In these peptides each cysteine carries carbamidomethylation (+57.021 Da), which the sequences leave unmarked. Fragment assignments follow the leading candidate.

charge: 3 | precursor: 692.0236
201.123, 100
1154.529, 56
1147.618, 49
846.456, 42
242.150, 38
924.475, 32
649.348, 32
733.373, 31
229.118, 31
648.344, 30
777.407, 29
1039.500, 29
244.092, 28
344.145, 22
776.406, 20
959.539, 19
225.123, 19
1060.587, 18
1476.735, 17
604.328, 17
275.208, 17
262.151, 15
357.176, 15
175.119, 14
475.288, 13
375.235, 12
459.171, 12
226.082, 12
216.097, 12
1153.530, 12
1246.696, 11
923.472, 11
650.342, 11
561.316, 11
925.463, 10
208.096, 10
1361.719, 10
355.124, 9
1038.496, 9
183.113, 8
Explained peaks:
m/z 275.21: y2+
m/z 475.29: y4+
m/z 604.33: y5+
m/z 733.37: y6+
m/z 846.46: y7+
m/z 959.54: y8+
m/z 1060.59: y9+
m/z 1147.62: y10+
m/z 1246.70: y11+
m/z 1361.72: y12+
m/z 1476.74: y13+
m/z 242.15: b2+
m/z 225.12: b2-NH3+
m/z 344.15: int(LDN(+0.98))
m/z 357.18: int(NEL)
m/z 459.17: int(EEAE)
Matches: {"LQNELDN(+0.98)VSTLLEEAEKK": "likely", "LQN(+0.98)ELDNVSTLLEEAEKK": "long shot"}
Protein match: Myosin-10 (Myh10, Q61879)
Position in protein: 1285-1302

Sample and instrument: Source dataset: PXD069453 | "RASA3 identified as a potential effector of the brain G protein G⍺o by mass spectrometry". Sample source (organism): Mus musculus. Sample conditions: material: whole brain lysate immunoprecipitate; treatment: anti-Gαo IP, GTPγS; dose: 100 µM nucleotide; extract: gel plug in-gel tryptic digest. Protein digestion was performed with trypsin. Recorded on Q Exactive Plus.